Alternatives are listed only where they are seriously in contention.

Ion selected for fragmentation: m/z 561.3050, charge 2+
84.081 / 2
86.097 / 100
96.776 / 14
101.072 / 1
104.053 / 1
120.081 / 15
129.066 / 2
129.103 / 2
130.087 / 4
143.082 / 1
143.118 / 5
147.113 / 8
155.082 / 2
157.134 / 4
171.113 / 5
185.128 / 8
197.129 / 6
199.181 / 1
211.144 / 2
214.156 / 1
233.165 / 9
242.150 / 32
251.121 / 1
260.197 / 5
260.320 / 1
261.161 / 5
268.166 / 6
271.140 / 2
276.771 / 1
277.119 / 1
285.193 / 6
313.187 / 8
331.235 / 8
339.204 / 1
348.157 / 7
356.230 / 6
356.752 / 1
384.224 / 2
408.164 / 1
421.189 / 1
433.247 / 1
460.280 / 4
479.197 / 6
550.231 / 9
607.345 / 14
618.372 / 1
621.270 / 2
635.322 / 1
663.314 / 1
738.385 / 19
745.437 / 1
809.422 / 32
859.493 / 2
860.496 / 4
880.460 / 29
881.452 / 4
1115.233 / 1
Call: AGLAAMFEAIK
Estimated confidence: high
Intensity explained: 80% | Protein match: Uncharacterized protein YqjE (yqjE, P54542) | Protein's organism: Bacillus subtilis | Observed mass: 1120.595 Da
Peak assignments: 84.081 = imm(K-17), 86.097 = imm(L/I), 101.072 = a2, 104.053 = imm(M), 120.081 = imm(F), 129.066 = b2, 129.103 = y1-18, 130.087 = y1-17, 143.082 = int(AA), 143.118 = int(GL-28), 147.113 = y1, 157.134 = int(LA-28), 171.113 = int(GL), 185.128 = int(LA), 214.156 = a3, 242.150 = b3, 260.197 = y2, 277.119 = int(FE), 285.193 = a4, 313.187 = b4, 331.235 = y3, 348.157 = int(FEA), 356.230 = a5, 384.224 = b5, 421.189 = int(AAMF), 460.280 = y4, 479.197 = int(AMFE), 607.345 = y5, 738.385 = y6, 809.422 = y7, 880.460 = y8

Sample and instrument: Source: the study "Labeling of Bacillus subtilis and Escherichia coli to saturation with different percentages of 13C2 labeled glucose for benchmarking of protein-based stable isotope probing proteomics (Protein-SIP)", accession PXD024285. Species listed for the study: Escherichia coli and Bacillus subtilis subsp. subtilis 6051-HGW. Experimental condition: strain: ATCC 6051; material: cells; medium: Bacillus minimal medium with glucose; treatment: glucose-2-13C labeling; dose: 0% 13C2 glucose (natural abundance). Protein digestion was performed with trypsin. Which instrument and fragmentation? Q Exactive Plus and HCD.